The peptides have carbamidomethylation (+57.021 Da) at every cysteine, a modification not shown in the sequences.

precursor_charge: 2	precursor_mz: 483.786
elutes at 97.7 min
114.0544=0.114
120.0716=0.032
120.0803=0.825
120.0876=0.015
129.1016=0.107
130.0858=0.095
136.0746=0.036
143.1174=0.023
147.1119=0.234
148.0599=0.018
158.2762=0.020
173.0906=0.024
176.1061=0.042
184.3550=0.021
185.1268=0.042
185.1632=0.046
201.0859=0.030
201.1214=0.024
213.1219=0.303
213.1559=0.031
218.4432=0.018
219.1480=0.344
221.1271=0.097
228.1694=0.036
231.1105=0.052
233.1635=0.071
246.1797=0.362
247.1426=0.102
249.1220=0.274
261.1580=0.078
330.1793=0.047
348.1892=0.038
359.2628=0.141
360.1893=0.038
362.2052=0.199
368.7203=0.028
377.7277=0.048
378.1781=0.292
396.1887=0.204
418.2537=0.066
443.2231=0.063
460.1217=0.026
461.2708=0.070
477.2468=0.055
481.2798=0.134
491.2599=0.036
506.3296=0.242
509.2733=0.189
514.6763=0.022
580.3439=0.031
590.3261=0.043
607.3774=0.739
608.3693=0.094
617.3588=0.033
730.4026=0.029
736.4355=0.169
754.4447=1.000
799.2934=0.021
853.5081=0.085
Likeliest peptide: [Acetyl]-AVFTFIVK
Certainty: almost certain
Chemical formula: C49H75N9O11; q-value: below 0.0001; Species: Marchantia polymorpha; Observed mass: 965.557 Da; Residues whose order the peaks leave open: none
Peak assignments: 114.0544 b1, 120.0803 F immonium, 129.1016 y1-H2O, 130.0858 y1-NH3, 147.1119 y1, 185.1268 a2, 213.1219 b2, 219.1480 VF-CO internal, 221.1271 FT-CO internal, 228.1694 y2-H2O, 231.1105 FT-H2O internal, 233.1635 FI-CO internal, 246.1797 y2, 247.1426 VF internal, 249.1220 FT internal, 261.1580 FI internal, 330.1793 VFT-H2O internal, 348.1892 VFT internal, 359.2628 y3, 360.1893 b3, 362.2052 TFI internal, 368.7203 y6-H2O²⁺, 377.7277 y6²⁺, 378.1781 FTF-H2O internal, 396.1887 FTF internal, 418.2537 y7-H2O²⁺, 443.2231 b4-H2O, 461.2708 TFIV internal, 506.3296 y4, 509.2733 FTFI internal, 607.3774 y5, 736.4355 y6-H2O, 754.4447 y6, 853.5081 y7

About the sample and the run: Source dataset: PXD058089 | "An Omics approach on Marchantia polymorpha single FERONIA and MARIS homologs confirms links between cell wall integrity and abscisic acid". The specimen is from Marchantia polymorpha. Sample details: run type: fraction series; material: thallus with rhizoids; pooled conditions: Tak-1, Tak-2, Mpfer-1, Mpmri-1; extract: strong cation exchange fractionation; fraction: SCX fraction 8. Cleavage enzyme: trypsin. Fragmentation: HCD; instrument: Q Exactive Plus.